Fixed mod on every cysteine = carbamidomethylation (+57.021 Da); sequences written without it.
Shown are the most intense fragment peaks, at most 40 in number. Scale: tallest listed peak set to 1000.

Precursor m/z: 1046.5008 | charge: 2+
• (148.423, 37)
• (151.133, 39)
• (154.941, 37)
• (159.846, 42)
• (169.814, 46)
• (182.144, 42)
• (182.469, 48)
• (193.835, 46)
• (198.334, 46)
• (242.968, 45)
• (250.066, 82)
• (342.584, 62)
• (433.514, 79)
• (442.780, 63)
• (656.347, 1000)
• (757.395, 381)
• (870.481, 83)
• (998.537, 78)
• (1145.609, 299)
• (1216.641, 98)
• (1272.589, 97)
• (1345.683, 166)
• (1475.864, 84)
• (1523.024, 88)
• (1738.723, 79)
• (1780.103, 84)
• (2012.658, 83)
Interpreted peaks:
y5	656.347
y6 +T	757.395
y7 +L	870.481
y8 +Q	998.537
y9 +F	1145.609
y10 +A	1216.641
y11 +E	1345.683
Proposed sequence: ASDSTDAVEAFQLTPQQQR (fairly high)
Modified residues: none
Calculated monoisotopic mass: 2090.9869 Da
Precursor error: +0.1 ppm
Share of listed intensity explained: 63%
Protein: E3 ubiquitin-protein ligase UHRF2 (Uhrf2, Q7TMI3)
Protein positions: 681-699
Taxon: Mus musculus
Order not fixed by the main ion series: A1-V8, P15-R19

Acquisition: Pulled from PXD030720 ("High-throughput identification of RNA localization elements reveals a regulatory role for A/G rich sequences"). This sample is of Mus musculus origin. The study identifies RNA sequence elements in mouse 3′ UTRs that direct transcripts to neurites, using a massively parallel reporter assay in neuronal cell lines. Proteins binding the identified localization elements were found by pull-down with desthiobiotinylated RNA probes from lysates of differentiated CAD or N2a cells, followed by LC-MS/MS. The digestion used trypsin. Run on Q Exactive HF. The software merged each recognised isotope cluster into one peak at charge 1.